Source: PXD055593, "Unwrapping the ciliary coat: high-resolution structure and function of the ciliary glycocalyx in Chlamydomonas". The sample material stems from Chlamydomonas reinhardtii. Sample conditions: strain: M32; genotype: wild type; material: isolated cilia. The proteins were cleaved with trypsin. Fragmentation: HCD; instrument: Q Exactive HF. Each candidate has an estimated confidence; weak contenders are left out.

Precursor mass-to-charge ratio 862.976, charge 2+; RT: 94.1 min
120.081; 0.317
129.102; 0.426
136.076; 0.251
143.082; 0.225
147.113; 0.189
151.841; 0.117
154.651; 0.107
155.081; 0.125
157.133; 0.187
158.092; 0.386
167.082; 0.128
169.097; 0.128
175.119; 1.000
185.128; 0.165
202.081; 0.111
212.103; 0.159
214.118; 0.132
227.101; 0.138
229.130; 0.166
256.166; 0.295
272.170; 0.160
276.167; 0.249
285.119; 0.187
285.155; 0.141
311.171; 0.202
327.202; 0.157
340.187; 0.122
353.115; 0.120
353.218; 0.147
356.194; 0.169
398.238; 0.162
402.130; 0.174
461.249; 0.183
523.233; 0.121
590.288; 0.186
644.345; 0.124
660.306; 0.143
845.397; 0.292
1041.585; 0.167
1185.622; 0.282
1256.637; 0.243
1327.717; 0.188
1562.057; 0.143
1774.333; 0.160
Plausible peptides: {"ALAAAAAGSNALVAAQQAR": "90%"}
Mods: none
Formula: C72H125N25O24
Share of listed intensity explained: 40%
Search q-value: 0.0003
Observed mass: 1723.937 Da
Residues the ladder does not order: A1-L2, G8-S9, N10-V13, A14-A18
Assigned peaks:
a2: 157.133
y1-NH3: 158.092
y1: 175.119
b2: 185.128
int. AAA: 214.118
y2-NH3: 229.130
b3: 256.166
int. AAAA: 285.155
b4: 327.202
b5: 398.238
y6: 644.345
y10: 1041.585
y12: 1185.622
y14: 1327.717